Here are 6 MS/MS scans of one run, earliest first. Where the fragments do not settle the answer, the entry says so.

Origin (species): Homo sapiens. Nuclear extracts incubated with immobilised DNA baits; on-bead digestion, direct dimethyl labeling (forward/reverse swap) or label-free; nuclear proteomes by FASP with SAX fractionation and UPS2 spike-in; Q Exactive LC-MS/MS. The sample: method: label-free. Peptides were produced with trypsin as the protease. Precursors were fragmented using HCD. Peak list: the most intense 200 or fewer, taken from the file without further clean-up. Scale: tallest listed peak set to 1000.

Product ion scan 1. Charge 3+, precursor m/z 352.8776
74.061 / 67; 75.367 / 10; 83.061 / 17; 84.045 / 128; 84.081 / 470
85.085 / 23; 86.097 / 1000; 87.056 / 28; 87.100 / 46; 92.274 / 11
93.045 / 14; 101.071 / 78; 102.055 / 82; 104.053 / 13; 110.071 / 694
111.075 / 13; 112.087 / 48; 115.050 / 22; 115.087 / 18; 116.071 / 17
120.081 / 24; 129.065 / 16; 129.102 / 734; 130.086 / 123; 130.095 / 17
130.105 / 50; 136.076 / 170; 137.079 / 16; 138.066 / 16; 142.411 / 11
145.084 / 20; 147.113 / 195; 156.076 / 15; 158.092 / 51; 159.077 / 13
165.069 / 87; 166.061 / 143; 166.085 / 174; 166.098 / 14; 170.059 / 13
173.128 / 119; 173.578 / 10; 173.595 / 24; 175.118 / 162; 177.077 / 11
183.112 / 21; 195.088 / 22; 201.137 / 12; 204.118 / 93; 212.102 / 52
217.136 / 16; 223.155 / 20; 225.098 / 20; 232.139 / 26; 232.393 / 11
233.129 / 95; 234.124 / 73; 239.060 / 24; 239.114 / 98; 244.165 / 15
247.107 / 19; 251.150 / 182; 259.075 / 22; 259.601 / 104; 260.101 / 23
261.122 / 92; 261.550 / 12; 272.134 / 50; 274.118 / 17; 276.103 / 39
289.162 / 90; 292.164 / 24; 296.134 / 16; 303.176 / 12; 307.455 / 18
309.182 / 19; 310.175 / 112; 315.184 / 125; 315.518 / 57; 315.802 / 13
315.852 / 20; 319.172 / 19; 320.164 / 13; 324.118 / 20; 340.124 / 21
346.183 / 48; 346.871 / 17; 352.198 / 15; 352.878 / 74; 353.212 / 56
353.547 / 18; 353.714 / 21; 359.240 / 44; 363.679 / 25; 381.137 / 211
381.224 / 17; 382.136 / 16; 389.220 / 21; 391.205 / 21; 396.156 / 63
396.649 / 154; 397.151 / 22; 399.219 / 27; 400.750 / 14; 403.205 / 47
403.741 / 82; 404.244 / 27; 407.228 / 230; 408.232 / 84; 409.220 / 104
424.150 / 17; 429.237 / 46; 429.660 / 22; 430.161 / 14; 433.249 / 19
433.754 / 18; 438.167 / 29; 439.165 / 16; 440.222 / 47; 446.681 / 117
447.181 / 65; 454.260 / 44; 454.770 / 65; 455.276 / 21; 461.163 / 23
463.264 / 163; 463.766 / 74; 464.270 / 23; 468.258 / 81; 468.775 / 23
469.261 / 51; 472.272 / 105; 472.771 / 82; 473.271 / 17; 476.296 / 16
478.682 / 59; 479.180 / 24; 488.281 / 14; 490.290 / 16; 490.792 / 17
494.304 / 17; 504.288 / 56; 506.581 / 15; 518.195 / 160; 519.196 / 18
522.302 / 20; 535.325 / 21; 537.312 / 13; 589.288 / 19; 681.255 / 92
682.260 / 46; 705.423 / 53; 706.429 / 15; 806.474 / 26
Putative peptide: IHTGIKPYK (0.90); or LHTGIKPYK (0.10)
The I/L forms fit the peaks equally well.
Matched peaks under the best match:
86.097 immonium L/I
129.102 y1-H2O
110.071 immonium H
84.081 immonium K-NH3
407.228 y3
147.113 y1
251.150 b2
136.076 immonium Y
463.264 y8-H2O^2
315.184 y8^3
130.086 y1-NH3
310.175 y2
472.272 y8^2
409.220 b4
239.114 internal-HT
233.129 internal-PY-CO
204.118 y3^2
261.122 internal-PY
408.232 y3 13C
472.771 y8^2 13C
403.741 y7^2
463.766 y8-H2O^2 13C
352.878 precursor^3
74.061 y1^2
315.518 y8^3 13C
353.212 precursor^3 13C
504.288 b5-H2O
705.423 y6
130.105 y1-H2O 13C
87.100 immonium L/I 13C
404.244 y7^2 13C
806.474 y7
292.164 y2-H2O
85.085 immonium K-NH3 13C
464.270 y8-H2O^2 13C2
391.205 b4-H2O
389.220 y3-H2O
535.325 y4
223.155 a2
315.852 y8^3 13C2
522.302 b5
353.547 precursor^3 13C2
494.304 a5
346.871 precursor-H2O^3
473.271 y8^2 13C2
381.224 a4
296.134 internal-HTG
137.079 immonium Y 13C
706.429 y6 13C
111.075 immonium H 13C
159.077 internal-TG

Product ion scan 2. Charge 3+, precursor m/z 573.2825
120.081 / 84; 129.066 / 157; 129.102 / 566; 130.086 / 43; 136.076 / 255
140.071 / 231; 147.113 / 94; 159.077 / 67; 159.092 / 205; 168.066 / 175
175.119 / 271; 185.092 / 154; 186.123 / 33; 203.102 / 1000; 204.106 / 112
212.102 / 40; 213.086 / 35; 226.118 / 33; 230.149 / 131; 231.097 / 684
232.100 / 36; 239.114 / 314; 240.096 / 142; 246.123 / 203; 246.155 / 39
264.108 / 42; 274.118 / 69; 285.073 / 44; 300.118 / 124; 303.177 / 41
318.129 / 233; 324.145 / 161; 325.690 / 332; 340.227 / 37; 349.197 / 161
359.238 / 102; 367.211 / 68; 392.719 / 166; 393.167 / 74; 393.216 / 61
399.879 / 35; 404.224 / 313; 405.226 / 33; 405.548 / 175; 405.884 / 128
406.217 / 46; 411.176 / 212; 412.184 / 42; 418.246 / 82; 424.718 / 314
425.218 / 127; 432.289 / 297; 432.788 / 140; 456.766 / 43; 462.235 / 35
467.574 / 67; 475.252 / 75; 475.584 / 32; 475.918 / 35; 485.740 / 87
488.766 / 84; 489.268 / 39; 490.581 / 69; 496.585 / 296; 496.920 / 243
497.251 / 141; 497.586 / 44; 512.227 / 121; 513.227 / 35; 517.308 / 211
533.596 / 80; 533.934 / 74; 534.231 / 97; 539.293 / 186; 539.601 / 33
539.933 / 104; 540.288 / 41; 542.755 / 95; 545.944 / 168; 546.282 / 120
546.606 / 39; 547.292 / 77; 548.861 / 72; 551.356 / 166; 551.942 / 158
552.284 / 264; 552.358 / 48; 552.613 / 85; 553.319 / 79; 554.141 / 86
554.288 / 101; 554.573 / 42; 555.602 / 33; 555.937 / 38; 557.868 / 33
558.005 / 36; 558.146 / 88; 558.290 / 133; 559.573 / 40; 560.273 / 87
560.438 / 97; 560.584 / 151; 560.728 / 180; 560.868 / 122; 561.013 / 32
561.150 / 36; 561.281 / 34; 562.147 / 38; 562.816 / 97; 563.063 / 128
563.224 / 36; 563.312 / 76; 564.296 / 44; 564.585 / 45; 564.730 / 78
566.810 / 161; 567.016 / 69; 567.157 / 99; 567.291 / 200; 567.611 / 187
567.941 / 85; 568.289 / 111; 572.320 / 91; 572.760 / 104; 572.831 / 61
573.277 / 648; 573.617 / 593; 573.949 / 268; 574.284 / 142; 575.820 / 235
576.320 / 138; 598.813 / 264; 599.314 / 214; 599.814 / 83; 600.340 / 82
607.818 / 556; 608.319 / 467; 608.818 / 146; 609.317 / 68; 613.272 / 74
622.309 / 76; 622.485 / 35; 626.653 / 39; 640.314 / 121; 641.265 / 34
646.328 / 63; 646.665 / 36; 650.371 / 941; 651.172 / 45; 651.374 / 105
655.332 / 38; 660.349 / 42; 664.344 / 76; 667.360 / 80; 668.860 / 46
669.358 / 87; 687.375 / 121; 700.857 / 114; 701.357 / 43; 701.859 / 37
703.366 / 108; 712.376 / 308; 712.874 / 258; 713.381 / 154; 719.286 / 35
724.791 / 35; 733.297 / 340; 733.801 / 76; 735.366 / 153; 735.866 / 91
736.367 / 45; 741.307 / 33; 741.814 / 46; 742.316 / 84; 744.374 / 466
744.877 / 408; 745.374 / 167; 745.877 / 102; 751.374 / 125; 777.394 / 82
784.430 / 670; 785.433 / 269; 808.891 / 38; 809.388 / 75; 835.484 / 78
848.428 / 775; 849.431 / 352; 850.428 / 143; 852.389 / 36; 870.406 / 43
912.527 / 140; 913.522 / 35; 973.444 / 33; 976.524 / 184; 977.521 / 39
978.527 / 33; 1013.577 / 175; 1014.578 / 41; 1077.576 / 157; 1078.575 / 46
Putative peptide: TESWHTKPSM(+15.99)LTQR (0.99)
Matched peaks:
203.102 a2
848.428 y7
231.097 b2
784.430 y7-CH4SO
607.818 y10^2
608.319 y10^2 13C
744.374 y12^2
744.877 y12^2 13C
849.431 y7 13C
424.718 y7^2
404.224 y3
712.376 y12-CH4SO^2
496.585 y12^3
175.119 y1
785.433 y7-CH4SO 13C
598.813 y10-H2O^2
712.874 y12-CH4SO^2 13C
496.920 y12^3 13C
575.820 y10-CH4SO^2
318.129 b3
599.314 y10-H2O^2 13C
411.176 internal-SWH
517.308 y4
159.092 immonium W
567.611 precursor-NH3^3
539.293 y9^2
976.524 y8
1013.577 y9-CH4SO
745.374 y12^2 13C2
392.719 y7-CH4SO^2
349.197 internal-HTK-H2O
1077.576 y9
713.381 y12-CH4SO^2 13C2
735.366 y12-H2O^2
608.818 y10^2 13C2
850.428 y7 13C2
497.251 y12^3 13C2
912.527 y8-CH4SO
576.320 y10-CH4SO^2 13C
425.218 y7^2 13C
751.374 y6
300.118 b3-H2O
687.375 y6-CH4SO
512.227 internal-SWHT
700.857 y11^2
204.106 a2 13C
745.877 y12^2 13C3
735.866 y12-H2O^2 13C
567.941 precursor-NH3^3 13C
488.766 y8^2
742.316 b6
599.814 y10-H2O^2 13C2
664.344 y5
613.272 a5
393.167 internal-SWH-H2O
609.317 y10^2 13C3
367.211 internal-HTK
467.574 y11^3
646.328 y5-H2O
668.860 y11-CH4SO^2
1078.575 y9 13C
736.367 y12-H2O^2 13C2
497.586 y12^3 13C3
870.406 b7
456.766 y8-CH4SO^2
701.357 y11^2 13C
303.177 y2
1014.578 y9-CH4SO 13C
489.268 y8^2 13C
977.521 y8 13C
808.891 y13^2
701.859 y11^2 13C2
232.100 b2 13C
513.227 internal-SWHT 13C
913.522 y8-CH4SO 13C
213.086 b2-H2O
641.265 b5
539.601 y13^3
978.527 y8 13C2
405.226 y3 13C

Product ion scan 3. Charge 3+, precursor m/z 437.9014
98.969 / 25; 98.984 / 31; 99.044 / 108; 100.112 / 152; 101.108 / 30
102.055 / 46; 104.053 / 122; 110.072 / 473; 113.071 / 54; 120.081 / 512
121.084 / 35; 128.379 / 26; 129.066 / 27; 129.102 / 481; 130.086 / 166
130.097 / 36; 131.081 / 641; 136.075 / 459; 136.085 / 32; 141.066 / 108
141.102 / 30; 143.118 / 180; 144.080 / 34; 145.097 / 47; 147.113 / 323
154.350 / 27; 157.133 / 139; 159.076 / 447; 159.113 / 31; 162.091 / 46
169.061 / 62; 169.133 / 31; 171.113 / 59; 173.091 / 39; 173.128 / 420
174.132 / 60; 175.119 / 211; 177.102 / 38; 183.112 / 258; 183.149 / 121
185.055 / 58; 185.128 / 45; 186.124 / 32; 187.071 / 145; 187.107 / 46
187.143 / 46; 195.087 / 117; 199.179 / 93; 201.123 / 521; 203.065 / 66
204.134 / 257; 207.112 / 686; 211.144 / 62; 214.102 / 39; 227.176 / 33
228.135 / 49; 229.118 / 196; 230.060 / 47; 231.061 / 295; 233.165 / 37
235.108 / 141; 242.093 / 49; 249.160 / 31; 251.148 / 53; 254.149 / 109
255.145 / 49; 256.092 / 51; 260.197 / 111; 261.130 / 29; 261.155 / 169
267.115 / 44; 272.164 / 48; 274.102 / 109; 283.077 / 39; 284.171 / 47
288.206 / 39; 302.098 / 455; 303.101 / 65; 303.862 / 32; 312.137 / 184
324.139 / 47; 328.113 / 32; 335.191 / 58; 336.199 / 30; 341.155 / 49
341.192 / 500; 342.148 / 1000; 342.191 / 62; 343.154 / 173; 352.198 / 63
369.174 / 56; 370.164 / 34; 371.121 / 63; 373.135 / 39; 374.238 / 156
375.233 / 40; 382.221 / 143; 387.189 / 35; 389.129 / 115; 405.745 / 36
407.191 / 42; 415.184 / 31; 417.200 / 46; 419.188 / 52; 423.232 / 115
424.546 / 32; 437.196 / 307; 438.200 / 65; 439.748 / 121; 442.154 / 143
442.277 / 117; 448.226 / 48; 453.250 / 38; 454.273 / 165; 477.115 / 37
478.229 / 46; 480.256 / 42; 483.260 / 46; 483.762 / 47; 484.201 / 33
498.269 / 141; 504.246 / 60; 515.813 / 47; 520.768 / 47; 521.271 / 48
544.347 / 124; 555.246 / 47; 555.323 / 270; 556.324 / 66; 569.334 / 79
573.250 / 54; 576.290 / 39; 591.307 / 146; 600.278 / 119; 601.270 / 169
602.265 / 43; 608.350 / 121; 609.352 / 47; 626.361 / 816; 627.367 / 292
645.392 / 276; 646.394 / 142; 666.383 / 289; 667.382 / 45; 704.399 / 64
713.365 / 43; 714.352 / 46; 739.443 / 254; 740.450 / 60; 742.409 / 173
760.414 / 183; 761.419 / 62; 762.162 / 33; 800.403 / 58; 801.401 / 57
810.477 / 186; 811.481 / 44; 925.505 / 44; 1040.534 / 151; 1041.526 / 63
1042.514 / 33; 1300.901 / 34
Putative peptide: ISAN(+0.98)DAIATLHGK (0.99)
Matched peaks:
626.361 y6
201.123 b2
341.192 y3
129.102 y1-H2O
110.072 immonium H
302.098 internal-AN(+0.98)D
173.128 a2
147.113 y1
627.367 y6 13C
555.323 y5
183.112 b2-H2O
204.134 y2
739.443 y7
810.477 y8
130.086 y1-NH3
454.273 y4
1040.534 y10
608.350 y6-H2O
423.232 internal-ATLH
389.129 internal-SAN(+0.98)D
274.102 internal-SAN(+0.98)
254.149 b3-H2O
556.324 y5 13C
303.101 internal-AN(+0.98)D 13C
352.198 internal-TLH
740.450 y7 13C
174.132 a2 13C
369.174 b4-H2O
573.250 b6
256.092 internal-SAN(+0.98)-H2O
521.271 y10^2 13C
272.164 b3
520.768 y10^2
555.246 b6-H2O
609.352 y6-H2O 13C
187.107 y2-NH3
811.481 y8 13C
925.505 y9
373.135 internal-AN(+0.98)DA
405.745 y8^2
387.189 b4
370.164 b4-NH3
484.201 b5-H2O
186.124 y2-H2O
415.184 internal-N(+0.98)DAI
101.108 immonium K

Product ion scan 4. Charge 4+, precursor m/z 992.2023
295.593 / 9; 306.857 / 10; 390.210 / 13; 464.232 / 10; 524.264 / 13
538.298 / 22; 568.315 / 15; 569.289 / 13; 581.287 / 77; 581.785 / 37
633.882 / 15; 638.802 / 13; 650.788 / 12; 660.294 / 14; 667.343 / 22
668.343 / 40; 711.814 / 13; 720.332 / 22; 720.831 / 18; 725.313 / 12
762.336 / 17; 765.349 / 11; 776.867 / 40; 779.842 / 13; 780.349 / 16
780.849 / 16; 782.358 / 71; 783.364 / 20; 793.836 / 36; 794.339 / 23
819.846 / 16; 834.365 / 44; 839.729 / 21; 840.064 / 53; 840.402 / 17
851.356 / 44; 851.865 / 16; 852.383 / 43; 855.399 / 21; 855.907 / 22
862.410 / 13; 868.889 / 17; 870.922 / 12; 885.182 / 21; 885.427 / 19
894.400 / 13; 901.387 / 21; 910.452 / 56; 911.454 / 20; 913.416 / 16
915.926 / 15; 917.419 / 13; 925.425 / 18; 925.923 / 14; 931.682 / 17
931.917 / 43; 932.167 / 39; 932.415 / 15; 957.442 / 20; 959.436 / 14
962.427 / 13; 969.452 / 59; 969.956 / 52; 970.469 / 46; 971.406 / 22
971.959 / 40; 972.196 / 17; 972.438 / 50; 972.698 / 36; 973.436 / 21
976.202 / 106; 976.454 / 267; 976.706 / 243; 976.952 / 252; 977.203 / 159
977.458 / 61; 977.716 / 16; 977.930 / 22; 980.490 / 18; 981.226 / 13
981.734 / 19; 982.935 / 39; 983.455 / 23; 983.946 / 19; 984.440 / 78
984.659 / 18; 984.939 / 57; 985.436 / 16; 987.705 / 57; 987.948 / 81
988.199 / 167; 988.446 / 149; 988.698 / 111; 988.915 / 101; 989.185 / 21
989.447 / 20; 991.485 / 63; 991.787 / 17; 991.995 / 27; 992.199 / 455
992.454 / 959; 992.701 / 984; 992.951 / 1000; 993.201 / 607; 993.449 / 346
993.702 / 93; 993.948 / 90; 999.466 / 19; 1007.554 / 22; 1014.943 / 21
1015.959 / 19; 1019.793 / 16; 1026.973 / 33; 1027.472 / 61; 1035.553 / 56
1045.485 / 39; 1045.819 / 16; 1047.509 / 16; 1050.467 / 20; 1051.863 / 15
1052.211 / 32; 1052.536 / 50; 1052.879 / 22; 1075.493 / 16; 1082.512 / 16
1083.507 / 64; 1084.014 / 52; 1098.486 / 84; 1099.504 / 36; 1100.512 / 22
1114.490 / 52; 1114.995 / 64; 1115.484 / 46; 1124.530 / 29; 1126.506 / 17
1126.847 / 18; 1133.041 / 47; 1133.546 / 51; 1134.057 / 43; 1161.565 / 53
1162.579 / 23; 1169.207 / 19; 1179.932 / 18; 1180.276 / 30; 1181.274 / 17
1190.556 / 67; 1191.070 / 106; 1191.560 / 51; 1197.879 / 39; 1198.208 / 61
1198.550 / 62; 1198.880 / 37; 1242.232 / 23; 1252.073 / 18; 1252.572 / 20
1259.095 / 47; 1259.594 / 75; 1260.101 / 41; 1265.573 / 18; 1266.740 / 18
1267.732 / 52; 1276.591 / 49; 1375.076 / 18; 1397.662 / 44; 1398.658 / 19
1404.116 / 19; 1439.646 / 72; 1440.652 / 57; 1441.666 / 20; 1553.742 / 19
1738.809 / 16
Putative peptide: SGVMSEKDHM(+15.99)VTMHDVLDAQWLYDNHKDESYLR (0.60); or SGVMSEKDHMVTM(+15.99)HDVLDAQWLYDNHKDESYLR (0.35); or SGVM(+15.99)SEKDHMVTMHDVLDAQWLYDNHKDESYLR (0.05)
Too few site-determining ions to place the modification firmly.
Matched peaks under the best match:
992.951 precursor^4 13C3
992.701 precursor^4 13C2
992.454 precursor^4 13C
992.199 precursor^4
976.454 precursor-CH4SO^4 13C
976.952 precursor-CH4SO^4 13C3
976.706 precursor-CH4SO^4 13C2
988.199 precursor-NH3^4 13C
988.446 precursor-NH3^4 13C2
988.698 precursor-NH3^4 13C3
976.202 precursor-CH4SO^4
987.948 precursor-NH3^4
581.287 y9^2
1259.594 y20^2 13C
1439.646 y11
782.358 y6
1190.556 y19^2
1083.507 y17^2
1114.995 b20^2 13C
1198.550 y29^3 13C2
1198.208 y29^3 13C
1027.472 y16^2 13C
969.452 y15^2
1440.652 y11 13C
987.705 precursor-H2O^4
910.452 y7
840.064 y20^3 13C
1161.565 y9
1084.014 y17^2 13C
1114.490 b20^2
969.956 y15^2 13C
1133.546 y18^2 13C
1276.591 y10
1133.041 y18^2
1259.095 y20^2
851.356 b15^2
834.365 b8
1134.057 y18^2 13C2
1260.101 y20^2 13C2
776.867 y12^2
1197.879 y29^3
1198.880 y29^3 13C3
581.785 y9^2 13C
793.836 b14^2
1026.973 y16^2
1124.530 y18-NH3^2
794.339 b14^2 13C
667.343 y5
720.332 y11^2
538.298 y4
971.406 b9
1014.943 b18^2
839.729 y20^3
957.442 b17^2
783.364 y6 13C
911.454 y7 13C
1050.467 b19^2
1441.666 y11 13C2
925.425 y14-NH3^2
720.831 y11^2 13C
840.402 y20^3 13C2
1047.509 y8
851.865 b15^2 13C
1738.809 y13
925.923 y14-NH3^2 13C
638.802 y10^2
524.264 y8^2
711.814 y11-NH3^2
725.313 b13^2
650.788 b12-H2O^2
765.349 y6-NH3

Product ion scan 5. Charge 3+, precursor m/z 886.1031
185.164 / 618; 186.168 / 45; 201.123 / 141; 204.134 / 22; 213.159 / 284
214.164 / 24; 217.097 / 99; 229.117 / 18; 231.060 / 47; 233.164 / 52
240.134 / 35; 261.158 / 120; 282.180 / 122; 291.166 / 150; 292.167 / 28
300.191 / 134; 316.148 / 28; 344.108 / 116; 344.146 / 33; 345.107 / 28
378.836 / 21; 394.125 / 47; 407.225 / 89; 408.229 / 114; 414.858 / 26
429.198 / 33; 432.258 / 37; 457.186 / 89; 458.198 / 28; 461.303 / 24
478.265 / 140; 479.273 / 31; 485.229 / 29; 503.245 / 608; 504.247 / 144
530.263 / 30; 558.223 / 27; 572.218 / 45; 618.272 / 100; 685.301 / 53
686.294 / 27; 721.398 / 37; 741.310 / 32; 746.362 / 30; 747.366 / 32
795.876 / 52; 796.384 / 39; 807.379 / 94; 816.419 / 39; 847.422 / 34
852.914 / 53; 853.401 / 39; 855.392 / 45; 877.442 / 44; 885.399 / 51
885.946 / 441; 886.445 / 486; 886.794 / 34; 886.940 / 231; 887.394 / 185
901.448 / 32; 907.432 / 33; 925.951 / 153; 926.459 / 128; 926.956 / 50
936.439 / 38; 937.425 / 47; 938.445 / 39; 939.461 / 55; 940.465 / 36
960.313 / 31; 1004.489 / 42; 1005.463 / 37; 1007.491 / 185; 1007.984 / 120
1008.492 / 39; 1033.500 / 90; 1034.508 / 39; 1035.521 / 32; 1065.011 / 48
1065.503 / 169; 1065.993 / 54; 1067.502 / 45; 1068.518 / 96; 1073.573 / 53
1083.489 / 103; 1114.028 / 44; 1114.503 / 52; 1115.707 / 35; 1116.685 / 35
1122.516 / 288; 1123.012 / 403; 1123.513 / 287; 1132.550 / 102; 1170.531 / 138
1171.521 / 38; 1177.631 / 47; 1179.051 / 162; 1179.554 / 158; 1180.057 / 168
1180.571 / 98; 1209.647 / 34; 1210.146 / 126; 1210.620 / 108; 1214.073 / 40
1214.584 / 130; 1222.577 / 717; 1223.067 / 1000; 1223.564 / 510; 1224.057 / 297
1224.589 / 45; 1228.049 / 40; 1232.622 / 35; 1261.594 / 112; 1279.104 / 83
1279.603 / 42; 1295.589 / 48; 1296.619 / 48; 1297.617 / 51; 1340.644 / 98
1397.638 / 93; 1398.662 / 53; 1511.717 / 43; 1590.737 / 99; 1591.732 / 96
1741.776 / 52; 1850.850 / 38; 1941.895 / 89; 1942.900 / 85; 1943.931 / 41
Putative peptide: VLSLDDYFITEVEKEEKDPDSGK (0.99)
Matched peaks:
1222.577 y21^2
185.164 a2
503.245 y5
1123.012 y19^2 13C
1122.516 y19^2
1123.513 y19^2 13C2
213.159 b2
1007.491 y17^2
1180.057 y20^2 13C2
1179.051 y20^2
1179.554 y20^2 13C
925.951 y16^2
291.166 y3
504.247 y5 13C
201.123 internal-LS
1170.531 y20-NH3^2
300.191 b3
926.459 y16^2 13C
282.180 b3-H2O
1007.984 y17^2 13C
261.158 internal-FI
1261.594 y11
1132.550 y10
618.272 y6
1590.737 y14
1591.732 y14 13C
1068.518 b18-H2O^2
1279.104 y22^2
233.164 internal-FI-CO
795.876 y14^2
1297.617 b11 13C
926.956 y16^2 13C2
1296.619 b11
1065.011 y18^2
394.125 internal-DDY
231.060 internal-DD
186.168 a2 13C
1279.603 y22^2 13C
1214.073 y21-NH3^2
796.384 y14^2 13C
1008.492 y17^2 13C2
344.146 internal-LDD
429.198 y8-H2O^2
746.362 y7
485.229 y5-H2O
316.148 internal-SLD
292.167 y3 13C
214.164 b2 13C
204.134 y2
229.117 internal-LD

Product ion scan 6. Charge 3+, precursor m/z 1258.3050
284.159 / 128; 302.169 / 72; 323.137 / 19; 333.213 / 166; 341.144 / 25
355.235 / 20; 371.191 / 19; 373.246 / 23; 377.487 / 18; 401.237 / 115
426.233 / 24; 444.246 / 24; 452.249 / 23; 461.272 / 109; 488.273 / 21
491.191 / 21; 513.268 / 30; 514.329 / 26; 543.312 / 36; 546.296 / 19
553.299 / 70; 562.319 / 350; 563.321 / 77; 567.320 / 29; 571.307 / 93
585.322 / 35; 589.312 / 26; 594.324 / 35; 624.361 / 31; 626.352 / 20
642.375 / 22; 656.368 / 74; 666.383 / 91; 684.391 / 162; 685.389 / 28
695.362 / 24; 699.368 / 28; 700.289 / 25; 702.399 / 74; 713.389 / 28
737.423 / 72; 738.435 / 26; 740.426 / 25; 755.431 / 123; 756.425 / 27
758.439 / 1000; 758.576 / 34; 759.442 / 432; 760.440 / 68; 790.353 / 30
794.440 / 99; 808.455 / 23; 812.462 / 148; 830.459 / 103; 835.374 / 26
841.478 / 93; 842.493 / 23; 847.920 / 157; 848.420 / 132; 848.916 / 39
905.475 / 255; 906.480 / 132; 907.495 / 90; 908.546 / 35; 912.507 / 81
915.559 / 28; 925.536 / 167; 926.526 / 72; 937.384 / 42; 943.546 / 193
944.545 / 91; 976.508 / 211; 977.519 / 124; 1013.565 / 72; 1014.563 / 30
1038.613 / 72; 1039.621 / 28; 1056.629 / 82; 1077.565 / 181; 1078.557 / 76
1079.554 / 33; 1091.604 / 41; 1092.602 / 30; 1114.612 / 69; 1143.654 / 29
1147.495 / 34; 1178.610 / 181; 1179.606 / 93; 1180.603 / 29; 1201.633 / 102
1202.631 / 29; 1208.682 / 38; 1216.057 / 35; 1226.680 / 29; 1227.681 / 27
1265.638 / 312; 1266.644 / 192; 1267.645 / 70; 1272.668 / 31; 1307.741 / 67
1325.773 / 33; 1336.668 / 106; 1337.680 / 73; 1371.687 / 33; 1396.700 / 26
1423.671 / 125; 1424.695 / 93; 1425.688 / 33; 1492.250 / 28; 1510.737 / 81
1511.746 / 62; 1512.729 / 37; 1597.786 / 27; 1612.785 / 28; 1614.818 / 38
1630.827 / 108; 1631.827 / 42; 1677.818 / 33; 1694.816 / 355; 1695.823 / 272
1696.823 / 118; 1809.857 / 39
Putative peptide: TSLVSTIAGILSTVTTSSSGTNPSSSASTTAM(+15.99)PVTQSVK (0.99)
Matched peaks:
758.439 y7
759.442 y7 13C
1694.816 y17
562.319 y5
1265.638 y12
1695.823 y17 13C
905.475 y8
976.508 y9
943.546 b10
1266.644 y12 13C
1178.610 y11
1077.565 y10
925.536 b10-H2O
333.213 y3
684.391 b7-H2O
847.920 y17^2
812.462 b9-H2O
906.480 y8 13C
848.420 y17^2 13C
284.159 b3-H2O
977.519 y9 13C
755.431 b8-H2O
1696.823 y17 13C2
401.237 b4
461.272 y4
1630.827 y17-CH4SO
1336.668 y13
830.459 b9
1201.633 y12-CH4SO
571.307 b6-H2O
841.478 y8-CH4SO
1179.606 y11 13C
944.545 b10 13C
1056.629 b11
1510.737 y15
563.321 y5 13C
702.399 b7
1337.680 y13 13C
302.169 b3
1013.565 y10-CH4SO
1038.613 b11-H2O
1267.645 y12 13C2
1114.612 y11-CH4SO
760.440 y7 13C2
1511.746 y15 13C
1631.827 y17-CH4SO 13C
848.916 y17^2 13C2
1677.818 y17-NH3
1325.773 b14-H2O
1014.563 y10-CH4SO 13C
513.268 internal-PVTQS
1143.654 b12
1180.603 y11 13C2
1226.680 b13-H2O
1202.631 y12-CH4SO 13C
685.389 b7-H2O 13C
1039.621 b11-H2O 13C
1492.250 y31-NH3^2
1227.681 b13-H2O 13C
1597.786 y16
589.312 b6
740.426 y7-H2O
444.246 y4-NH3
426.233 internal-PVTQ
373.246 a4
488.273 b5
355.235 internal-IAGI